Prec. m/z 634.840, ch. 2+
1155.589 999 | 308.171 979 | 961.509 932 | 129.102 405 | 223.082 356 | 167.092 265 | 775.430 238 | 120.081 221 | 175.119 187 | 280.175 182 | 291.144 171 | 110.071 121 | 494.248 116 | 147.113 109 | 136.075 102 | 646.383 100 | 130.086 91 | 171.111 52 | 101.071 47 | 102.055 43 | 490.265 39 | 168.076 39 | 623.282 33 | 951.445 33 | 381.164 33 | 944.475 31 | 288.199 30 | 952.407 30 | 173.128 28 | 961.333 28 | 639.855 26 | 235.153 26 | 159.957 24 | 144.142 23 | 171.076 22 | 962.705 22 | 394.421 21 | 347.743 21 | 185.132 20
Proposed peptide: IH[+57.0215]WESASLLR (0.80) / [+57.0215]-IHWESASLLR (0.10)
From protein: Complement C3 (C3, P01024)
Position in protein: 1311-1320
Taxon: Homo sapiens
Observed mass: 1267.665 Da
Fragment ions, taking the likeliest candidate:
y1: 175.119
y2: 288.199
y6: 646.383
y7: 775.430
y8: 961.509
y9: 1155.589
b2: 308.171
b3: 494.248
y8-NH3: 944.475
a2: 280.175
int. H[+57.0215]W: 381.164
imm(E): 102.055
imm(H): 110.071

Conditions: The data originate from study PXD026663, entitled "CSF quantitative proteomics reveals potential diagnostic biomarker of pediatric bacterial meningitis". Material from Homo sapiens was analysed. Recorded for this sample: material: cerebrospinal fluid. Protease used: trypsin. These spectra were measured on Q Exactive. Charge deconvolution was applied to those fragments whose charge was readable.